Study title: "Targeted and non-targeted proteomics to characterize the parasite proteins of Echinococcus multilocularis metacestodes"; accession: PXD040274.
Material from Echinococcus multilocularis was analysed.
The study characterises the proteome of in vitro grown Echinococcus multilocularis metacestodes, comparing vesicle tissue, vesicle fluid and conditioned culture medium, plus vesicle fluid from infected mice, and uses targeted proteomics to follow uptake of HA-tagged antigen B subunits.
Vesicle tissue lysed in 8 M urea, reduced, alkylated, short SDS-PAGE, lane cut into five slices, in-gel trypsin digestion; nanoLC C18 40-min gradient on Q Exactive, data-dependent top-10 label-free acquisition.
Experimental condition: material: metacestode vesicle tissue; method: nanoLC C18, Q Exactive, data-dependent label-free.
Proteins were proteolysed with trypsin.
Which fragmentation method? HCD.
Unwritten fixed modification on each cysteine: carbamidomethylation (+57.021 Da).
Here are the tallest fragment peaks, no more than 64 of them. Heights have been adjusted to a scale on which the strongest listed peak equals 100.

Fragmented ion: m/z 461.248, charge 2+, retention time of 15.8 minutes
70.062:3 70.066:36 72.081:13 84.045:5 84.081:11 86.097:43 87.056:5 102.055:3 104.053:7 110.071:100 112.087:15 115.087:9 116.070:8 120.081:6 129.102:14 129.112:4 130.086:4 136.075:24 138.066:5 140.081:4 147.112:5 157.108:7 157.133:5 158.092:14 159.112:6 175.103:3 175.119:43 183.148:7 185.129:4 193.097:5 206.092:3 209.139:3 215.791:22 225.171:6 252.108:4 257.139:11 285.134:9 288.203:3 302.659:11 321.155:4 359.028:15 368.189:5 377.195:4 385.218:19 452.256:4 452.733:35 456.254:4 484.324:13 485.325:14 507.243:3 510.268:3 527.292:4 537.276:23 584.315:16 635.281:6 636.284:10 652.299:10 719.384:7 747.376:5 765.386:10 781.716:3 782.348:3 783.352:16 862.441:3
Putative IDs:
#1 RLDAAGYR, probability 0.99
Modified residues: none | Calculated monoisotopic mass: 920.4828 Da | Share of listed intensity explained: 41% | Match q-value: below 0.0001 | From protein: Nervous system adducin (EmuJ_000240700, A0A087W1R4) | Protein positions: 375-382 | Residues whose order the peaks leave open: none
Ions assigned:
m/z 86.10: L/I immonium
m/z 112.09: R-NH3 immonium
m/z 129.11: a1
m/z 136.08: Y immonium
m/z 157.11: y1-H2O
m/z 158.09: y1-NH3
m/z 175.12: y1
m/z 321.16: y2-NH3
m/z 368.19: b3-NH3
m/z 385.22: b3
m/z 452.73: prec-NH3++
m/z 456.25: b4
m/z 510.27: b5-NH3
m/z 527.29: b5
m/z 537.28: y5
m/z 584.32: b6
m/z 635.28: y6-NH3
m/z 652.30: y6
m/z 719.38: a7
m/z 747.38: b7
m/z 765.39: y7